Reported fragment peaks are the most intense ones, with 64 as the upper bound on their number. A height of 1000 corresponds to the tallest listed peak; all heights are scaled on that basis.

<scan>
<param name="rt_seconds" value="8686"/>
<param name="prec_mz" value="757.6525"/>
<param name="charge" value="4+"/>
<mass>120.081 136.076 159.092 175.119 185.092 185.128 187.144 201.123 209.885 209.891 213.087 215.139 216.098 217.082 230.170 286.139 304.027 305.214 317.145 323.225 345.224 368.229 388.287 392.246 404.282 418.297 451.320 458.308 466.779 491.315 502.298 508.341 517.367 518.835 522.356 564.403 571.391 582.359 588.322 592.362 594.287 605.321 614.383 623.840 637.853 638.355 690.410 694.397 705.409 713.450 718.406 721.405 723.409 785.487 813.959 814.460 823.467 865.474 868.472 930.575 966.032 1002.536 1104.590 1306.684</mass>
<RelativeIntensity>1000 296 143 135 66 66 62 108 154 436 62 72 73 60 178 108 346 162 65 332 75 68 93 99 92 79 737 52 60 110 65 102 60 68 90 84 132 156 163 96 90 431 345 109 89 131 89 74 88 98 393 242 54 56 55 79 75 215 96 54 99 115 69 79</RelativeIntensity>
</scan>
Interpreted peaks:
ion	m/z
y1	451.320
y2	614.383
y3	713.450
b1	392.246
b2	491.315
b3	592.362
b4	721.405
b5	868.472
internal LGD	286.139
internal TNT	317.145
imm. F	120.081
imm. Y	136.076
whole tag	305.214
Leading candidate: (tmtpro)-SVTEFNGDTITNTMTLGDIVYK(tmtpro) 0.90
Chemical formula: C121[13C]14H217N27[15N]4O44S | Calculated monoisotopic mass: 3026.5767 Da | Precursor error: +1.4 ppm | Explained intensity: 36% | Protein match: Fatty acid-binding protein, liver (Fabp1, P02692) | Measured neutral mass: 3026.581 Da

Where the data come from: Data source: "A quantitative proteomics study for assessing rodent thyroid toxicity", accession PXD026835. The sample analysed here came from Rattus norvegicus. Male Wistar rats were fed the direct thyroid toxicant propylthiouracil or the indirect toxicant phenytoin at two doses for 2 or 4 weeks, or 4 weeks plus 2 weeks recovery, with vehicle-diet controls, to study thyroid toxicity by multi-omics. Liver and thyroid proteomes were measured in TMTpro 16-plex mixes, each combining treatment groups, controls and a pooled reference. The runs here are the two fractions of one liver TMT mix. The sample: strain: Wistar (RjHan:WI), male; material: liver; fraction: 1. Digestion was done with trypsin. How were the spectra acquired? On Q Exactive HF, using HCD.